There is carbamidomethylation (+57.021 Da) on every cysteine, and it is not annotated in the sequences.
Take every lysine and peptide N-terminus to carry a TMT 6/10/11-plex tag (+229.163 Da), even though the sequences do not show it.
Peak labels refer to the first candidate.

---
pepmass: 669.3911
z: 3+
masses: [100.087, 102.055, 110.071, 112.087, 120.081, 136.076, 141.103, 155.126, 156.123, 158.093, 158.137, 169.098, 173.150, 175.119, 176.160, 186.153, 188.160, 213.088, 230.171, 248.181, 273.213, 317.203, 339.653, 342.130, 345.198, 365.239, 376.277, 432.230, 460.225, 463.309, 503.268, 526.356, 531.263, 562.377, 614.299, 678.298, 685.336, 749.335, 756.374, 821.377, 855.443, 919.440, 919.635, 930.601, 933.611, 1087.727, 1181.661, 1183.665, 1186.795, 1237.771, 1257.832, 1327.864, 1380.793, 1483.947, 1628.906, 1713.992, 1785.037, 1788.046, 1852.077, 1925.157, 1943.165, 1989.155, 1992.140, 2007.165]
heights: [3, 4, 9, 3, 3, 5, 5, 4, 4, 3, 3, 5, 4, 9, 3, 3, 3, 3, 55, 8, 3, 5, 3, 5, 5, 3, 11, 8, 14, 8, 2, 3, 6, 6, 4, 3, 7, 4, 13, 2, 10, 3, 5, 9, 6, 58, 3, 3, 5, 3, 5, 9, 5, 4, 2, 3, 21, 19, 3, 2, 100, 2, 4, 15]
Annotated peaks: 376.277 (y1+), 463.309 (y2+), 562.377 (y3+), 919.635 (y4+), 1087.727 (y6+), 1186.795 (y7+), 1257.832 (y8+), 345.198 (b1+), 460.225 (b2+), 531.263 (b3+), 678.298 (b4+), 749.335 (b5+), 919.440 (b7+), 614.299 (b4-CH4SO+), 685.336 (b5-CH4SO+), 756.374 (b6-CH4SO+), 855.443 (b7-CH4SO+), 1380.793 (b10-CH4SO+), 317.203 (a1+), 432.230 (a2+), 503.268 (a3+), 526.356 (PAK internal), 230.171 (whole tag)
Matches: {"DDAM[+15.9949]AAVPAKVSK": "99%"}
PTMs: oxidation on M4; Calculated mass: 2005.1486 Da; Share of listed intensity explained: 44%; Bonds covered: 11 of 12; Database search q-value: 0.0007; Protein: Protein diaphanous homolog 1 (DIAPH1, O60610); Position in protein: 1240-1252; Observed mass: 2005.151 Da; Order not shown by the fragments: P8-A9

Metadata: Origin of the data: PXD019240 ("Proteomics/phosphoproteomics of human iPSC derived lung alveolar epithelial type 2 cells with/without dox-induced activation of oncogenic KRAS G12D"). Sample from Homo sapiens. Sample conditions: strain: iPSC line with NKX2-1 GFP and SFTPC tdTomato reporters; material: iPSC-derived alveolar epithelial type 2 cells; genotype: doxycycline-inducible KRAS G12D in AAVS1; extract: whole proteome; tmt mix: doxycycline vs vehicle. enzyme=trypsin. What were the spectra measured on? Q Exactive HF-X. Fragment peaks have been charge-reduced to 1+ wherever their charge could be determined.